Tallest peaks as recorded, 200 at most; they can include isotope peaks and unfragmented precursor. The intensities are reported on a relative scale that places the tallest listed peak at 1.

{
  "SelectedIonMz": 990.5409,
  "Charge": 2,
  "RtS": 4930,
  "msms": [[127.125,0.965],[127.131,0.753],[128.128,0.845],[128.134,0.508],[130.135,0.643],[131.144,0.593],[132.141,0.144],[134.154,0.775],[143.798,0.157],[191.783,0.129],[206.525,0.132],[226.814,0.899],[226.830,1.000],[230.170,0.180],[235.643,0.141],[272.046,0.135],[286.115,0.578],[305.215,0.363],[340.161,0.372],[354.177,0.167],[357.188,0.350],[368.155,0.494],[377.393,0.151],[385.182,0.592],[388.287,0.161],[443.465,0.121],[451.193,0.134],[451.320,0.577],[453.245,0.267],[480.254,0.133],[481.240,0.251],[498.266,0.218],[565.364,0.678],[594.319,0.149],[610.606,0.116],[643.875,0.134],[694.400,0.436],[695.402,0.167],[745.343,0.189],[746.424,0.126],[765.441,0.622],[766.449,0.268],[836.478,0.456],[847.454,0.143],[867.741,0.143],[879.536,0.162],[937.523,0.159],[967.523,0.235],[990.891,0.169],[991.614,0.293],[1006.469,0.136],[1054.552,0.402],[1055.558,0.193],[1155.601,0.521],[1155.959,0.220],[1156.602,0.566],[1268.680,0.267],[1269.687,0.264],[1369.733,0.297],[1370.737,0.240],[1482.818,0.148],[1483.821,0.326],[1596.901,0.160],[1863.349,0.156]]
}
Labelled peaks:
127.13	tag reporter
127.13	tag reporter
128.13	tag reporter
128.13	tag reporter
130.14	tag reporter
131.14	tag reporter
132.14	tag reporter
134.15	tag reporter
286.12	b_4
305.22	whole tag
357.19	a_5
368.16	b_5-NH3
385.18	b_5
451.32	y_1
480.25	b_6-H2O
481.24	b_6-NH3
498.27	b_6
565.36	y_2
594.32	b_7-NH3
694.40	y_3
695.40	y_3 isotope
765.44	y_4
766.45	y_4 isotope
836.48	y_5
967.52	y_6
1054.55	y_7
1055.56	y_7 isotope
1155.60	y_8
1156.60	y_8 isotope
1268.68	y_9
1269.69	y_9 isotope
1369.73	y_10
1370.74	y_10 isotope
1482.82	y_11
Possible sequences: {"NGGGVILTITSMAAENK(tmtpro)": "99%"}
Explained intensity: 68%
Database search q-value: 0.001
Precursor neutral mass: 1979.067 Da
Order not fixed by the main ion series: N1-G4

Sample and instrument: enzyme=trypsin. Spectrometer: Orbitrap Fusion Lumos.